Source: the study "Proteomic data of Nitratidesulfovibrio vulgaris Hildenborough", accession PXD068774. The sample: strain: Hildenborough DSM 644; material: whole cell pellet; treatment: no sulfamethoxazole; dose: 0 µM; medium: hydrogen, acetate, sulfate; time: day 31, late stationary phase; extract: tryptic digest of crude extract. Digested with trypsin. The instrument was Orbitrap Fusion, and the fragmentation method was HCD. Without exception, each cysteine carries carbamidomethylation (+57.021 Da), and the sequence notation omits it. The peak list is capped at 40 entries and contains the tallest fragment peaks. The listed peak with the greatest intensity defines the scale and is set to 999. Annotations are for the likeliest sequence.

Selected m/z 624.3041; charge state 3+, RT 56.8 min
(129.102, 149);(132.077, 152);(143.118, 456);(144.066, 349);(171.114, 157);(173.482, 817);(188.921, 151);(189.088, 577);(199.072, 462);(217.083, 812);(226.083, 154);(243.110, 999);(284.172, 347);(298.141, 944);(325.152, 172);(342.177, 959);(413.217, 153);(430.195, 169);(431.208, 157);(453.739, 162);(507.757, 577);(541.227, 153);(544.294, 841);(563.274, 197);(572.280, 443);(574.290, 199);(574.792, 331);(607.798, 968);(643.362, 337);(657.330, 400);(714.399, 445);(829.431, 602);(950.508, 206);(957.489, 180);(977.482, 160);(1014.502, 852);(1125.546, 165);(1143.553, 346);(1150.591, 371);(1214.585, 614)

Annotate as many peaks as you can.
y2	284.172
y3	431.208
y4	544.294
y5	643.362
y6	714.399
y7	829.431
y9	957.489
y10	1014.502
y10(2+)	507.757
y11	1143.553
y11(2+)	572.280
y12	1214.585
y12(2+)	607.798
b2	217.083
b4	430.195
b6	657.330
y1-H2O	129.102
y10-CH4SO	950.508
y11-H2O	1125.546
y11-H2O(2+)	563.274
y12-CH4SO	1150.591
b2-H2O	199.072
b3-H2O	298.141
b5-NH3	541.227
a2	189.088
internal VA-CO	143.118
internal VA	171.114
internal NQ	243.110
internal VNQ	342.177
internal NQVA	413.217

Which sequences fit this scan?
DTVNQVAEGGADAVLM[Oxidation]HK
How sure: 0.99

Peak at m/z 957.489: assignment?
m/z 957.489 is labelled y9, which refers to the last 9 residues (GADAVLMHK), charge 1+.

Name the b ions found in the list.
b2, b4 and b6.